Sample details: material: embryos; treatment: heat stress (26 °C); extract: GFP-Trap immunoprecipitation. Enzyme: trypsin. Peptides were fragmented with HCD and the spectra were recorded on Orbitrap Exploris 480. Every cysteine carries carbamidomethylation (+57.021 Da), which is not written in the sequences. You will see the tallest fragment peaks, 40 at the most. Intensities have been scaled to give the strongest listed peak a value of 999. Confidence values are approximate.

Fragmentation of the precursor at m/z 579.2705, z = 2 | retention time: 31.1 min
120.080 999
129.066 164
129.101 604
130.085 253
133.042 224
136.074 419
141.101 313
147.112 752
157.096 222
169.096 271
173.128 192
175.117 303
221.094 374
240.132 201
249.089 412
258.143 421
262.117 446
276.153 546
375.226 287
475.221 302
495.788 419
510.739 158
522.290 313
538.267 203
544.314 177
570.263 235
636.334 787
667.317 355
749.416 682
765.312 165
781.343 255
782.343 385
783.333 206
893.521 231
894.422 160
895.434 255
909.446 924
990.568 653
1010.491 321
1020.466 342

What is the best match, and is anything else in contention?
M[Oxidation]TCLNFVEK
Match confidence: secure
Could also be: none

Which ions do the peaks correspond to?
ion	m/z
y1	147.11
y2	276.15
y3	375.23
y4	522.29
y5	636.33
y6	749.42
y7	909.45
y8	1010.49
b2	249.09
y1-H2O	129.10
y1-NH3	130.09
y2-H2O	258.14
a2	221.09
p-H2O 2+	570.26
internal NF	262.12
Imm-F	120.08
Imm-C(cam)	133.04

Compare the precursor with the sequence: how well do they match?
The calculated value is m/z 579.2701, and the resulting error is +0.7 ppm.

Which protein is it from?
Cullin-associated NEDD8-dissociated protein 1 (cand-1, G5ED41), residues 694 to 702.

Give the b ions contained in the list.
b2.